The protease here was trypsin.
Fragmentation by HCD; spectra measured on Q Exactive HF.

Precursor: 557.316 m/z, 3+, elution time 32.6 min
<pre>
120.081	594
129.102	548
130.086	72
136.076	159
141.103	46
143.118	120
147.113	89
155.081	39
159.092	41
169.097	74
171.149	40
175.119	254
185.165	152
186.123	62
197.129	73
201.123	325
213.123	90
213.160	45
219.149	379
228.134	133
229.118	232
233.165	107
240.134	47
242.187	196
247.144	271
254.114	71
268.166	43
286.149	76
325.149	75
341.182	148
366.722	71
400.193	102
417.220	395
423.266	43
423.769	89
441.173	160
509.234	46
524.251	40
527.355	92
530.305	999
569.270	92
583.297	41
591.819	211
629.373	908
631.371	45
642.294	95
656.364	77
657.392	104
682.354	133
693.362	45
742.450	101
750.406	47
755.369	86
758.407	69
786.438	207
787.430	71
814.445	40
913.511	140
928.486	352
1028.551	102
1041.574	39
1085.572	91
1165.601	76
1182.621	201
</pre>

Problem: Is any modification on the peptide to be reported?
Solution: Yes. Modification list: formylation on S7.

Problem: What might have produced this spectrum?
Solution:
1. VFIKPGS[+27.9949]GNIVINQR (probable, 90%)

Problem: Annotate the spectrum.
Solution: y4 at 530.305, y5 at 629.373, imm. F at 120.081, y3 at 417.220, a2 at 219.149, b9 at 928.486, b2 at 247.144, y1 at 175.119, y11^2 at 591.819, y11 at 1182.621, internal IK at 242.187, internal PGS[+27.9949]GN at 441.173, internal IV-CO at 185.165, y8 at 913.511, internal NI at 228.134, y3-NH3 at 400.193, y9 at 1028.551, y6 at 742.450, y10 at 1085.572, y11-NH3 at 1165.601, y2-NH3 at 286.149, internal IV at 213.160, y11-NH3^2 at 583.297, b8 at 814.445, b10 at 1041.574, internal PG at 155.081